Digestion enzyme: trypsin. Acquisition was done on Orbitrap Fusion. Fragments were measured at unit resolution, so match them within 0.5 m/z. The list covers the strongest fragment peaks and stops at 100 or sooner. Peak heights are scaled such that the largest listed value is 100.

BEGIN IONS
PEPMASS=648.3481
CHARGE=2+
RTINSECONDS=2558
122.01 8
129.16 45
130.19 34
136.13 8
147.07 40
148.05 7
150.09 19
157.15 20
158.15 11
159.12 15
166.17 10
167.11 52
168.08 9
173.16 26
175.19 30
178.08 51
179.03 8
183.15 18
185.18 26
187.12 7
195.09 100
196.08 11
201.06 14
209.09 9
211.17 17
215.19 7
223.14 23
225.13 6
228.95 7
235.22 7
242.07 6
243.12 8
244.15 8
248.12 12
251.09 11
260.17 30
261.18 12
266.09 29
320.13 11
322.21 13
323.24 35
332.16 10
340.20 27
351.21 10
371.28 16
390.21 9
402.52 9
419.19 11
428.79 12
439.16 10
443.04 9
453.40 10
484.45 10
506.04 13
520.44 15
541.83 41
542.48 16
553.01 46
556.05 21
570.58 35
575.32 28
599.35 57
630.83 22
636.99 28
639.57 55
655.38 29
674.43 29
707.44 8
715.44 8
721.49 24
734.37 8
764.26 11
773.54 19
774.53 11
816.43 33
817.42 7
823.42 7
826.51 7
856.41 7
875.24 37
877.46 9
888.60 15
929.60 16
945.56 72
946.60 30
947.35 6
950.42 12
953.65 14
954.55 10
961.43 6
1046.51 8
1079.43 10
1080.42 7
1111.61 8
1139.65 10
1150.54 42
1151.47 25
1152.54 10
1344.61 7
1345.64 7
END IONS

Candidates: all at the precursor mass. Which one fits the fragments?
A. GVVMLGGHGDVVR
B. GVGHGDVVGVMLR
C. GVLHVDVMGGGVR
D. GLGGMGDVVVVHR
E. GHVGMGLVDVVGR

Answer: B (GVGHGDVVGVMLR). Totals of matched b and y ions: 5 for A, 15 for B, 5 for C, 3 for D and 5 for E.

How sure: confident, 99%
Labelled peaks: a2 = 129.16; b2 = 157.15; y1 = 175.19; a4 = 323.24; b4 = 351.21; b5-H2O = 390.21; y3 = 419.19; y10(2+) = 541.83; y11(2+) = 570.58; y5 = 575.32; prec-H2O(2+) = 639.57; y6 = 674.43; b8 = 721.49; y7 = 773.54; y7 M+1 = 774.53; b10 = 877.46; y8 = 888.60; y9 = 945.56; y9 M+1 = 946.60; y11 = 1139.65